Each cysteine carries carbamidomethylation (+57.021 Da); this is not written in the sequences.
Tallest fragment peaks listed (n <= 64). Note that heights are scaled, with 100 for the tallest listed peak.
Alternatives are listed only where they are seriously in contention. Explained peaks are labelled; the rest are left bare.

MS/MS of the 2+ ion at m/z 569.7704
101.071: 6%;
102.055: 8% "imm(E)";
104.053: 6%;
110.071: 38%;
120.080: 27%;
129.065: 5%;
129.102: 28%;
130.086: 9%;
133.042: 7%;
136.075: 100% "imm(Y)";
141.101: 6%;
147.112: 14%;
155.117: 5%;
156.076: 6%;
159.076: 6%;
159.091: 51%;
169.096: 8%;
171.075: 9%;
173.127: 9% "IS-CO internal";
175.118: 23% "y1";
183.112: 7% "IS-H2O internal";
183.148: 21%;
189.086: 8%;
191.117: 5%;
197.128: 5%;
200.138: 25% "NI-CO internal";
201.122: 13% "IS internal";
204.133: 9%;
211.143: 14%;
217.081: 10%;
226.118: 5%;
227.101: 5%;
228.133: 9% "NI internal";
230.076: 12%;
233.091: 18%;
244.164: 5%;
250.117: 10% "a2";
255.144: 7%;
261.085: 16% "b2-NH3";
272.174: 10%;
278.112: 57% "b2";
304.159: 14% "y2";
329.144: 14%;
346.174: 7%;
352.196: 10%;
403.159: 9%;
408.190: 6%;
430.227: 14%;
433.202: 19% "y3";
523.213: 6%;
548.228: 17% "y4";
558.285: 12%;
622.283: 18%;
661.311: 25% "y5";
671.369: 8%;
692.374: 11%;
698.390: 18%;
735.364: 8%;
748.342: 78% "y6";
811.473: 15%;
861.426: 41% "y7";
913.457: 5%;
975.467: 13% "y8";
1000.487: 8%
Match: YNISLDEER - firm, 99%
Modifications: none; Formula: C48H75N13O19; Calculated mass: 1137.5302 Da; Error: -3.5 ppm; Cleavages seen: 8 of 8; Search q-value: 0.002; Measured neutral mass: 1137.526 Da

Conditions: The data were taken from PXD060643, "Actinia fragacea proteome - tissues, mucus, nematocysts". Origin (species): Actinia fragacea. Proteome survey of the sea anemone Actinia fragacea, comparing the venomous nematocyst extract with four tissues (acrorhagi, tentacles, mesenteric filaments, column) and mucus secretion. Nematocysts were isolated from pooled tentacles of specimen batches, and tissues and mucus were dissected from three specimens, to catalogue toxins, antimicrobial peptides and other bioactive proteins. Conditions of this sample: extract: SDT buffer protein extract, trypsin digest. The digestion used trypsin. Mass spectrometer: Q Exactive HF. Fragmentation method: HCD.